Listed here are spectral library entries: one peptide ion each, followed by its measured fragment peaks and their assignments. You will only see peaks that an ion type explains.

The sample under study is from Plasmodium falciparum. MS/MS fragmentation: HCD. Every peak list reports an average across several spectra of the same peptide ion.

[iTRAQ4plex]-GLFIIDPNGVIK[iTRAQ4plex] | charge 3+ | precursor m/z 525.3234
Masse 145.109, Int. 54 = whole tag
Masse 172.072, Int. 20 = int NG
Masse 184.108, Int. 43 = int PN-28
Masse 185.092, Int. 32 = int DP-28
Masse 202.130, Int. 63 = b1
Masse 212.103, Int. 185 = int PN
Masse 213.087, Int. 21 = int DP
Masse 229.119, Int. 74 = int ID
Masse 269.125, Int. 126 = int PNG
Masse 271.141, Int. 29 = int NGV
Masse 287.221, Int. 75 = a2
Masse 291.216, Int. 658 = y1
Masse 315.216, Int. 240 = b2
Masse 327.130, Int. 22 = int DPN
Masse 368.193, Int. 35 = int PNGV
Masse 377.734, Int. 23 = y6-17^2
Masse 384.152, Int. 31 = int DPNG
Masse 386.247, Int. 95 = y6^2
Masse 404.300, Int. 999 = y2
Masse 434.289, Int. 236 = a3
Masse 462.284, Int. 960 = b3
Masse 503.369, Int. 118 = y3
Masse 547.373, Int. 153 = a4
Masse 560.390, Int. 295 = y4
Masse 575.369, Int. 706 = b4
Masse 657.406, Int. 63 = y5-17
Masse 674.434, Int. 145 = y5
Masse 688.453, Int. 132 = b5
Masse 754.457, Int. 93 = y6-17
Masse 771.486, Int. 111 = y6
Masse 803.480, Int. 445 = b6
Masse 1071.598, Int. 21 = b9
Certainty: confident

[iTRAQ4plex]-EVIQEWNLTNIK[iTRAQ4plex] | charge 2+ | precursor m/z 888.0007
Masse 145.109, Int. 225 = whole tag
Masse 159.092, Int. 83 = imm(W)
Masse 200.140, Int. 44 = int NL-28
Masse 216.099, Int. 62 = int TN
Masse 228.135, Int. 63 = int NL
Masse 246.158, Int. 200 = a1
Masse 258.110, Int. 54 = int QE
Masse 274.153, Int. 724 = b1
Masse 291.216, Int. 925 = y1
Masse 301.131, Int. 52 = int WN
Masse 329.183, Int. 48 = int NLT
Masse 345.227, Int. 145 = a2
Masse 373.222, Int. 999 = b2
Masse 404.301, Int. 289 = y2
Masse 458.311, Int. 150 = a3
Masse 486.307, Int. 540 = b3
Masse 518.345, Int. 275 = y3
Masse 586.372, Int. 53 = a4
Masse 614.366, Int. 313 = b4
Masse 619.393, Int. 316 = y4
Masse 715.409, Int. 41 = a5
Masse 732.477, Int. 148 = y5
Masse 743.409, Int. 330 = b5
Masse 829.496, Int. 42 = y6-17
Masse 846.521, Int. 185 = y6
Masse 879.495, Int. 73 = prec-17^2
Masse 901.498, Int. 36 = a6
Masse 929.491, Int. 61 = b6
Masse 1015.577, Int. 39 = y7-17
Masse 1032.602, Int. 176 = y7
Masse 1043.534, Int. 99 = b7
Masse 1156.619, Int. 36 = b8
Masse 1161.645, Int. 117 = y8
Masse 1272.683, Int. 72 = y9-17
Masse 1289.703, Int. 83 = y9
Masse 1402.792, Int. 48 = y10
Certainty: confident

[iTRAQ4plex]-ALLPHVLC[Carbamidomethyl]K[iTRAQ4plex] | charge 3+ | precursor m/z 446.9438
Masse 110.071, Int. 282 = imm(H)
Masse 145.108, Int. 470 = whole tag
Masse 207.124, Int. 77 = int PH-28
Masse 216.146, Int. 65 = b1
Masse 235.119, Int. 88 = int PH
Masse 291.216, Int. 999 = y1
Masse 301.237, Int. 53 = a2
Masse 329.231, Int. 186 = b2
Masse 338.718, Int. 433 = b5^2
Masse 388.249, Int. 42 = b6^2
Masse 400.732, Int. 41 = y5^2
Masse 414.321, Int. 105 = a3
Masse 434.219, Int. 30 = y2-17
Masse 442.316, Int. 852 = b3
Masse 449.264, Int. 40 = y6^2
Masse 451.247, Int. 545 = y2
Masse 539.368, Int. 172 = b4
Masse 564.331, Int. 566 = y3
Masse 648.434, Int. 66 = a5
Masse 663.400, Int. 248 = y4
Masse 676.427, Int. 60 = b5
Masse 800.458, Int. 28 = y5
Certainty: confident

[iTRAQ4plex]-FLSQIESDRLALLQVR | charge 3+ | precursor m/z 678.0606
Masse 145.109, Int. 283 = whole tag
Masse 158.093, Int. 75 = y1-17
Masse 175.119, Int. 430 = y1
Masse 216.098, Int. 58 = int SQ
Masse 257.162, Int. 65 = y2-17
Masse 264.183, Int. 130 = a1
Masse 274.188, Int. 50 = y2
Masse 292.179, Int. 323 = b1
Masse 402.247, Int. 72 = y3
Masse 405.263, Int. 112 = b2
Masse 474.285, Int. 72 = b3-18
Masse 484.823, Int. 658 = y8^2
Masse 492.295, Int. 73 = b3
Masse 515.333, Int. 114 = y4
Masse 585.853, Int. 352 = y10^2
Masse 610.825, Int. 126 = b9^2
Masse 620.355, Int. 198 = b4
Masse 628.419, Int. 108 = y5
Masse 672.060, Int. 106 = prec-18^3
Masse 672.393, Int. 265 = prec-17^3
Masse 699.453, Int. 161 = y6
Masse 702.886, Int. 154 = b11^2
Masse 706.916, Int. 176 = y12^2
Masse 733.441, Int. 120 = b5
Masse 759.428, Int. 234 = b12^2
Masse 770.946, Int. 166 = y13^2
Masse 812.539, Int. 154 = y7
Masse 814.462, Int. 719 = y14^2
Masse 862.487, Int. 142 = b6
Masse 871.005, Int. 999 = y15^2
Masse 880.000, Int. 130 = b14^2
Masse 1064.545, Int. 58 = b8
Certainty: confident

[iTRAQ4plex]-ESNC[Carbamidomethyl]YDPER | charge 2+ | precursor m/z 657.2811
Masse 175.119, Int. 213 = y1
Masse 274.152, Int. 41 = b1
Masse 383.204, Int. 58 = y3-18
Masse 401.214, Int. 999 = y3
Masse 475.227, Int. 65 = b3
Masse 499.214, Int. 48 = y4-17
Masse 635.258, Int. 80 = b4
Masse 913.351, Int. 250 = b6
Masse 1040.408, Int. 61 = y8
Certainty: confident

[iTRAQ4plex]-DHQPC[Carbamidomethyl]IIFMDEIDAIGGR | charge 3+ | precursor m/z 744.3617
Masse 133.042, Int. 52 = imm(C(cam))
Masse 145.108, Int. 102 = whole tag
Masse 175.119, Int. 49 = y1
Masse 229.118, Int. 36 = int ID
Masse 230.095, Int. 92 = int PC[Carbamidomethyl]-28
Masse 258.090, Int. 112 = int PC[Carbamidomethyl]
Masse 263.130, Int. 183 = b3^2
Masse 289.162, Int. 56 = y3
Masse 311.656, Int. 88 = b4^2
Masse 391.672, Int. 280 = b5^2
Masse 397.196, Int. 311 = b2
Masse 402.246, Int. 159 = y4
Masse 448.214, Int. 129 = b6^2
Masse 473.283, Int. 582 = y5
Masse 507.244, Int. 103 = b3-18
Masse 525.254, Int. 999 = b3
Masse 588.310, Int. 429 = y6
Masse 701.393, Int. 249 = y7
Masse 782.338, Int. 102 = b5
Masse 830.435, Int. 206 = y8
Masse 895.420, Int. 179 = b6
Masse 945.463, Int. 262 = y9
Masse 1008.507, Int. 85 = b7
Masse 1076.500, Int. 115 = y10
Certainty: confident